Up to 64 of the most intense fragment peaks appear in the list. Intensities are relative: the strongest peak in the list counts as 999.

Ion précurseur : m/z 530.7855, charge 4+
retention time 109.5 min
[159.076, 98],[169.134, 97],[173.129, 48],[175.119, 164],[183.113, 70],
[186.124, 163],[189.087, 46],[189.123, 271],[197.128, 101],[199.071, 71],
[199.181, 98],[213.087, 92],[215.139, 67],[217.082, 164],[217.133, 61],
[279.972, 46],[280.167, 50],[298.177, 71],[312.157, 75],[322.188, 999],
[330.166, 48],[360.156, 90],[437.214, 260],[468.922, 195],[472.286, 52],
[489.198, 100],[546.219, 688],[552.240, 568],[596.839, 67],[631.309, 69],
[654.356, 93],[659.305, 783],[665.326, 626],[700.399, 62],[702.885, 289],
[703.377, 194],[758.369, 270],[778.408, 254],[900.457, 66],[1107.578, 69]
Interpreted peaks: y1 = 175.119; y2 = 322.188; y3 = 437.214; y4 = 552.240; y5 = 665.326; y6 = 778.408; y9 = 1107.578; b2 = 186.124; b9 = 900.457; b4-NH3 2+ = 183.113; int SA = 159.076; int PV-CO = 169.134; int TS = 189.087; int PV = 197.128; int SE-H2O = 199.071; int SE = 217.082; int PVT-H2O = 280.167; int PVT = 298.177; int LSE-H2O = 312.157; int LSE = 330.166
Sequences that fit:
1. GKPVTSAMQLSEILLDDFR - 0.90
Chemical formula: C93H154N24O30S | Monoisotopic mass: 2119.0983 Da | Matched intensity: 53% | Protein match: Aminotransferase (MXAN_3386, Q1D6Z0) | Organism: Myxococcus xanthus | Stretches of unproven order: G1-K2, P3-Q9, S11-I13

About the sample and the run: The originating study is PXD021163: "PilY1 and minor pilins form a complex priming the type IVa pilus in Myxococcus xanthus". Source species: Myxococcus xanthus DK 1622. The sample: strain: DK1622 derivative. Digestion enzyme: trypsin. Measurements were performed with Q Exactive as the instrument.